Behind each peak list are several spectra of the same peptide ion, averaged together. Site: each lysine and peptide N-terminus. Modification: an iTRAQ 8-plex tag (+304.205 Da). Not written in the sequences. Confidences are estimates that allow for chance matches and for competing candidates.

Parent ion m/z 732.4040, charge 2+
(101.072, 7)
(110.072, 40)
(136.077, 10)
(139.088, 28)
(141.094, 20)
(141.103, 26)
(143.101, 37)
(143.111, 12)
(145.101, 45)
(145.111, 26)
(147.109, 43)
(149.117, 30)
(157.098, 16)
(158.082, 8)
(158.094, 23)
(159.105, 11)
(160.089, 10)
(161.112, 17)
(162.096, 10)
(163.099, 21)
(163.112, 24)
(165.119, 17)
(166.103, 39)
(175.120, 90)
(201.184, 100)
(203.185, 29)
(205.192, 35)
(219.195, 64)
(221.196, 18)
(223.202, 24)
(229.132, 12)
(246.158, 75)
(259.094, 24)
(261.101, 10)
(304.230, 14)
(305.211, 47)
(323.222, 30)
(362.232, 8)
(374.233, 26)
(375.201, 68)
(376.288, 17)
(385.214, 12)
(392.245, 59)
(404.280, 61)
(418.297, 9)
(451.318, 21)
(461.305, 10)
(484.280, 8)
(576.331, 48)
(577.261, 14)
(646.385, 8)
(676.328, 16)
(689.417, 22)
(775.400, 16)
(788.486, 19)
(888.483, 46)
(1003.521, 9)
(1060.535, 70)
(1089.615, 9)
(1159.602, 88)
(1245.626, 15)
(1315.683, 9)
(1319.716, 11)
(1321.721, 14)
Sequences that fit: {"VGDIVVSDEAR": "almost certain, 99%"}
Modified residues: only the fixed ones; Share of listed intensity explained: 37%; Cleavages seen: 9 of 10; Taxon: Escherichia coli; Residues the ladder does not order: S7-D8
Annotated peaks: 175.120 y1, 246.158 y2, 1060.535 y10, 375.201 y3, 404.280 b1, 576.331 b3, 305.211 whole tag, 888.483 y8, 158.094 y1-NH3, 689.417 b4, 788.486 b5, 376.288 a1, 676.328 y6, 775.400 y7, 577.261 y5, 229.132 y2-NH3, 385.214 internal GDIV, 461.305 b2, 1089.615 b8

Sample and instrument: The sample was taken from Escherichia coli. MS2 fragmentation method: HCD.